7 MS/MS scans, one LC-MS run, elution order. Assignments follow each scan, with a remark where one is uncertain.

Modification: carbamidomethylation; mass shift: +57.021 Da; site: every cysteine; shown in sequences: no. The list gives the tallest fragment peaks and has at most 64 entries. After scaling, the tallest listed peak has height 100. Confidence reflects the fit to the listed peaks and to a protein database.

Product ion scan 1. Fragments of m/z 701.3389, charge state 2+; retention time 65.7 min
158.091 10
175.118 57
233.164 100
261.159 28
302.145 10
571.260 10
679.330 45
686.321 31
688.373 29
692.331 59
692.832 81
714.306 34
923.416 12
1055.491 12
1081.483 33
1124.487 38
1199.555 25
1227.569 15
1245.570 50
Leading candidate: no confident match

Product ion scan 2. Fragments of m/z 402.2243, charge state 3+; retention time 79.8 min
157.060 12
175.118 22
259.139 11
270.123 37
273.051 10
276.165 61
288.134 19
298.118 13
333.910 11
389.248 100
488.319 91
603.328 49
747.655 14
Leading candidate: AM[Oxidation]GRVGEVITR
P(correct): 0.65
Runners-up: none found
Peak assignments: 175.118: y1; 259.139: y2-NH3; 276.165: y2; 389.248: y3; 488.319: y4

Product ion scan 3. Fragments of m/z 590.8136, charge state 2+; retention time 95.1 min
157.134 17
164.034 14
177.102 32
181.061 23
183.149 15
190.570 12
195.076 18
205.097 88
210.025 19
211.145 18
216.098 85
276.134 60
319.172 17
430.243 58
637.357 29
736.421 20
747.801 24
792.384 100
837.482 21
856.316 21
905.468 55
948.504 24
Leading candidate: SQQTVETFLK
P(correct): 0.90
Runners-up: none found
Formula: C52H85N13O18
Monoisotopic mass: 1179.6136 Da
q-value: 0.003
Peak assignments: 216.098: b2; 637.357: y5; 736.421: y6; 837.482: y7; 948.504: y8-NH3

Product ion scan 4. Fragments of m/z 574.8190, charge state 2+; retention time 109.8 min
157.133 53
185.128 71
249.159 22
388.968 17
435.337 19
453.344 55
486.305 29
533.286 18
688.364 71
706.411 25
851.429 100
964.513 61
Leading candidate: ALLYSDITRP
P(correct): 0.90
Runners-up: none found
Formula: C52H85N13O16
Monoisotopic mass: 1147.6237 Da
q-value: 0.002
Peak assignments: 157.133: a2; 185.128: b2; 486.305: y4; 688.364: y6; 851.429: y7; 964.513: y8

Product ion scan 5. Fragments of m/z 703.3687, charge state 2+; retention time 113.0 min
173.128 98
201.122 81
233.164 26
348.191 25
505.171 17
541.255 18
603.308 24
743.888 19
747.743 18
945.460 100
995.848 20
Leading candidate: SLFLDQVNDGAVK
P(correct): 0.90
Runners-up: none found
Formula: C62H100N16O21
Monoisotopic mass: 1404.7249 Da
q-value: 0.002
Peak assignments: 173.128: a2; 201.122: b2; 348.191: b3; 603.308: y6; 945.460: y9

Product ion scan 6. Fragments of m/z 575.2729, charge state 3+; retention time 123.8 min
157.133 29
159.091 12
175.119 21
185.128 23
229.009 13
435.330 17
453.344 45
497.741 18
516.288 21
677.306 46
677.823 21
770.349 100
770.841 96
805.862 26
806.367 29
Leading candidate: LAGELMDAANEAGNAVR, carrying a sodium ion in place of a proton (+21.982 Da) at an undetermined site
P(correct): 0.40
Runners-up: none found
Peak assignments: 157.133: a2; 175.119: y1; 185.128: b2; 497.741: y10(2+); 516.288: y5; 677.306: y13(2+); 770.349: y15(2+); 805.862: y16(2+); 806.367: y16(2+) 13C

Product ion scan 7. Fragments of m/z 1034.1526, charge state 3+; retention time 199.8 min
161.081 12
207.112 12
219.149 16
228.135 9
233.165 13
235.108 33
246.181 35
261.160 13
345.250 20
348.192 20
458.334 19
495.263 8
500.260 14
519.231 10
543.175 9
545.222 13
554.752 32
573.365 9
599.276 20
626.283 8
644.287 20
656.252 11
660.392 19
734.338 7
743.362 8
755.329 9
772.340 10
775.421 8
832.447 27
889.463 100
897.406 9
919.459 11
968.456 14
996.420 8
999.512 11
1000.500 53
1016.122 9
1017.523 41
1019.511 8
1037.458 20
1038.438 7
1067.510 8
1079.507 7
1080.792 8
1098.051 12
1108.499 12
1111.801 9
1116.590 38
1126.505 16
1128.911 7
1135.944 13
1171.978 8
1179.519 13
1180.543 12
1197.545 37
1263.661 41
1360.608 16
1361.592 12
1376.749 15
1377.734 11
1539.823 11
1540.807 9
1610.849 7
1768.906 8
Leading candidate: SDGSGTTKAFTN[Deamidated]SM[Oxidation]QAFSSTWTLGTGKSVK selected as M+1
P(correct): 0.30
Runners-up: SDGSGTTKAFTNSM[Oxidation]Q[Deamidated]AFSSTWTLGTGKSVK selected as M+1 (prob. 0.10); IDDDFIDPAVFCPDSMLGVRGLTEVYR (prob. 0.10)
Peak assignments, taking the likeliest candidate: 246.181: y2; 734.338: b8

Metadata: The sample: organism: Synechococcus sp; material: cells; medium: Aquil synthetic seawater. The proteins had been digested by trypsin. Recorded on Q Exactive.